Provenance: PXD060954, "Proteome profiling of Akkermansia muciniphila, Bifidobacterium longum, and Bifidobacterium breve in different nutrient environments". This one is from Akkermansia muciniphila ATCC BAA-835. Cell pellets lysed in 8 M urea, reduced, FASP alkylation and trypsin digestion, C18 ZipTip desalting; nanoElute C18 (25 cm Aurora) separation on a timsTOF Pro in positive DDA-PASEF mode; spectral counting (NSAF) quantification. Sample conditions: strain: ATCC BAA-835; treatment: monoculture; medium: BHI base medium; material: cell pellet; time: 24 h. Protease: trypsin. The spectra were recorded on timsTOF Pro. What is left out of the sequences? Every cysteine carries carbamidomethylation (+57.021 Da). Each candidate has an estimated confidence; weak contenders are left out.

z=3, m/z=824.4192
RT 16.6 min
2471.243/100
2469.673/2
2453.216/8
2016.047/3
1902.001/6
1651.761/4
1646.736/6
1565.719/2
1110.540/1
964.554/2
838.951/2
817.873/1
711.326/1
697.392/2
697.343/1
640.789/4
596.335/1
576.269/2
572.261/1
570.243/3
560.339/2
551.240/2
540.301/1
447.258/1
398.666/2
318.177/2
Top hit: PTEQNPEGGIQEINGPIHISNVK [90%]
PTMs: none; Monoisotopic mass: 2470.2452 Da; Precursor error: -3.8 ppm; Explained intensity: 75%; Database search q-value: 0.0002; Observed mass: 2470.236 Da
Identified fragments: 447.258: y4 | 560.339: y5 | 570.243: b5 | 596.335: y11++ | 697.392: y6 | 964.554: y9 | 1902.001: y18 | 2016.047: y19 | 2471.243: p